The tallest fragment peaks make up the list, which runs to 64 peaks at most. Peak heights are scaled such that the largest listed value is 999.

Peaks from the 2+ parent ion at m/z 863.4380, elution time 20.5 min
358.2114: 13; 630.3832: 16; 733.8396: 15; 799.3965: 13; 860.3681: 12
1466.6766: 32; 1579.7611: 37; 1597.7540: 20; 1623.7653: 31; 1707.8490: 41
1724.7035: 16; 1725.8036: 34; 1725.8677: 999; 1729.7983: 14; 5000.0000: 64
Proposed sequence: KTQEDEEVHQELLK (90%)
Modifications: none
Chemical formula: C73H120N20O28
Intensity explained: 85%
Backbone bonds with an ion: 6 of 13
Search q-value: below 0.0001
Neutral mass: 1724.861 Da
Residues the ladder does not order: T2-Q3, E4-E7, V8-H9, Q10-L12
Assignments:
358.2114 → b3
630.3832 → y5
733.8396 → b12^2
799.3965 → y13^2
860.3681 → b7
1466.6766 → b12
1579.7611 → b13
1597.7540 → y13
1725.8677 → parent

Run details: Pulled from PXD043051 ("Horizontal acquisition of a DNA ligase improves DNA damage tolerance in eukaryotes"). Species sampled: Adineta vaga. Sample details: material: whole animal soluble protein extract. Proteolysis was carried out with trypsin. The instrument used was timsTOF Pro.